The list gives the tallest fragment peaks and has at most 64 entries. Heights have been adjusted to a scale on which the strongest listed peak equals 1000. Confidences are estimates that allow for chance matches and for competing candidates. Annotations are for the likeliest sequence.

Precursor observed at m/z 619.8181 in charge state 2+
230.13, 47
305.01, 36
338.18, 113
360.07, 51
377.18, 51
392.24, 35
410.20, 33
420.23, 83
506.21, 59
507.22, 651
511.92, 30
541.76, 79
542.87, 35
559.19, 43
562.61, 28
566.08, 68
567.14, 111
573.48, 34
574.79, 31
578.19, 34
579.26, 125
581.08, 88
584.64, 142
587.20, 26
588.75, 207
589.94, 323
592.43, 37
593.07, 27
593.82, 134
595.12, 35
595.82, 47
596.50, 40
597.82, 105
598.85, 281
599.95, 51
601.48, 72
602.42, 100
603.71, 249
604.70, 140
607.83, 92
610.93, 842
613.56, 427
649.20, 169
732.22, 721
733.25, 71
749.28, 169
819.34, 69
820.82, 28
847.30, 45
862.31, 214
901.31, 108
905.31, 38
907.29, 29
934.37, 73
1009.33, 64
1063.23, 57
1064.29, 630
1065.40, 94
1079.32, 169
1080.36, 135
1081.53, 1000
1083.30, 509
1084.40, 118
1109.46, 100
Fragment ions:
precursor-H2O++	610.93
y6	732.22
b2	507.22
b7	1064.29
b5	862.31
b4	749.28
b7 isotope	1065.40
y6 isotope	733.25
y3-NH3	360.07
y3	377.18
y7	847.30
b1	392.24
Candidate: [+304.2071]-SDNQISDR
P(correct): 0.90
Mods: a TMTpro tag on the N-terminus
Monoisotopic mass: 1237.6223 Da
Precursor error: -0.6 ppm
Explained intensity: 36%
Species: Homo sapiens
Observed mass: 1237.622 Da
Order not shown by the fragments: N3-Q4, S6-D7

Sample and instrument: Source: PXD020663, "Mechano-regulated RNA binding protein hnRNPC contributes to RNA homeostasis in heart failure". In terms of species, the sample is from Homo sapiens. The digest was prepared with trypsin. Setup: Orbitrap Fusion Lumos, CID. The fragment scans are low resolution (about ±0.5 m/z).